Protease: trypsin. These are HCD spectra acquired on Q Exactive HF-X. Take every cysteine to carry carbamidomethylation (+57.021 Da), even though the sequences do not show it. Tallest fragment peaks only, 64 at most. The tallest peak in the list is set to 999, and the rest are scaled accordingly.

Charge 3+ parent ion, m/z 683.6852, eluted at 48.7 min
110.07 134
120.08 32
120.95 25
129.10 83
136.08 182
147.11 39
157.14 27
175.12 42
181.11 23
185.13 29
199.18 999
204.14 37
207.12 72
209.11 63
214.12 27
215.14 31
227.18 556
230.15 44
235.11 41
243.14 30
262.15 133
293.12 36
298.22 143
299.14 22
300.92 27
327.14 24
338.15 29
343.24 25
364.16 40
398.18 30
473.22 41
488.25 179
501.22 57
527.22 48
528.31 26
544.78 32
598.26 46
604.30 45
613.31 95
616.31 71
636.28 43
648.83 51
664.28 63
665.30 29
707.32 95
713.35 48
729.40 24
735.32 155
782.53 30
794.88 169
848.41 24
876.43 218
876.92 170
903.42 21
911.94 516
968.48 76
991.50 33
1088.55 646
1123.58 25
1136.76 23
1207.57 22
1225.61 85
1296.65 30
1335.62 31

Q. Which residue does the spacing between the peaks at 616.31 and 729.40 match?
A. The gap equals 113.09 and corresponds to leucine or isoleucine (L/I), which has a residue mass of 113.08.

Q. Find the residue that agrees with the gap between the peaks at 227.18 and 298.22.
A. The peaks are 71.04 apart, matching alanine (A) with residue mass 71.04.

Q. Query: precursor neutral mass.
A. The neutral mass is 2048.034 Da, from (m/z − 1.00728) × 3.

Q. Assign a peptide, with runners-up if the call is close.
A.
* LLAYYEAHPDFIQPESR: 99%

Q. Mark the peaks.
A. y1 = 175.12 | y2 = 262.15 | y4 = 488.25 | y5 = 616.31 | y6 = 729.40 | y8 = 991.50 | y9 = 1088.55 | y9++ = 544.78 | y10 = 1225.61 | y10++ = 613.31 | y11 = 1296.65 | y11++ = 648.83 | y12++ = 713.35 | y13++ = 794.88 | y15++ = 911.94 | y16++ = 968.48 | b2 = 227.18 | b3 = 298.22 | y10-H2O++ = 604.30 | y15-NH3++ = 903.42 | a2 = 199.18 | LA-CO internal = 157.14 | AH-CO internal = 181.11 | LA internal = 185.13 | AY-CO internal = 207.12 | AH internal = 209.11 | AY internal = 235.11 | YE internal = 293.12 | YY-CO internal = 299.14 | YY internal = 327.14 | EAH internal = 338.15 | YEA internal = 364.16 | AYY internal = 398.18 | YEAH internal = 501.22 | AYYE internal = 527.22 | immonium H = 110.07 | immonium F = 120.08 | immonium Y = 136.08

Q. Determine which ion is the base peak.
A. m/z: 199.18 | Ion: a2 | Description: the first 2 residues (LL), charge 1+, minus CO

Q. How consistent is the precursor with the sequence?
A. The theoretical m/z is 683.6741, which gives an error of +16.3 ppm.